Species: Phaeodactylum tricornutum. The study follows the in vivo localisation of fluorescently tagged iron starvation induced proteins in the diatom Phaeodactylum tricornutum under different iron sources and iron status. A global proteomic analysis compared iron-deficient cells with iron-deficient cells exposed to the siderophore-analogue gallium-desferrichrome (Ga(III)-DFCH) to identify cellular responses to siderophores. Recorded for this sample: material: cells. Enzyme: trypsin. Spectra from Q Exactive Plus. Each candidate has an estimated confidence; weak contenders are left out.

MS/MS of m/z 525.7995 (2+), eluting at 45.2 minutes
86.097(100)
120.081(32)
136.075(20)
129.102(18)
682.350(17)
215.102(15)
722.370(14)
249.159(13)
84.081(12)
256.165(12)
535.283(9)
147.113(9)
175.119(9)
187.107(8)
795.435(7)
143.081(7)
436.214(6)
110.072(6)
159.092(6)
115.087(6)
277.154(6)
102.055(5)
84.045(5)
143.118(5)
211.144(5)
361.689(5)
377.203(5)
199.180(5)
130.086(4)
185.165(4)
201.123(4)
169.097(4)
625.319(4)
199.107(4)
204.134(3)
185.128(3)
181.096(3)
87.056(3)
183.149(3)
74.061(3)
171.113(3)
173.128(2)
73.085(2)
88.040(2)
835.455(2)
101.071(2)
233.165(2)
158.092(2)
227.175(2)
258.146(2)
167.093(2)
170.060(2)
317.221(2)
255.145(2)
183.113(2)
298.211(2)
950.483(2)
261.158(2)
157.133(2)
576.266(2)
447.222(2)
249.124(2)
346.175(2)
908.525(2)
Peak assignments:
m/z 175.119: y1+ +R
m/z 436.214: y4+ +SSS
m/z 535.283: y5+ +V
m/z 682.350: y6+ +F
m/z 795.435: y7+ +L
m/z 908.525: y8+ +L
m/z 143.081: b2+ +AA
m/z 256.165: b3+ +L
m/z 158.092: y1-NH3+
m/z 115.087: a2+
m/z 157.133: AL-CO internal
m/z 169.097: VS-H2O internal
m/z 185.128: AL internal
m/z 187.107: VS internal
m/z 199.180: LL-CO internal
m/z 227.175: LL internal
m/z 233.165: LF-CO internal
m/z 261.158: LF internal
m/z 298.211: ALL internal
m/z 86.097: imm(L/I)
m/z 120.081: imm(F)
Top candidate: AALLFVSSSR
Certainty: high, 99%
Molecular formula: C47H79N13O14
Calculated mass: 1049.5869 Da
Precursor mass error: -2.4 ppm
Explained intensity: 52%
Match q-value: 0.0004
Protein: Uncharacterized protein (PTTT1_LOCUS34382, A0A8J9SBF5)
Position in protein: 237-246
Protein's organism: Phaeodactylum tricornutum
Stretches of unproven order: none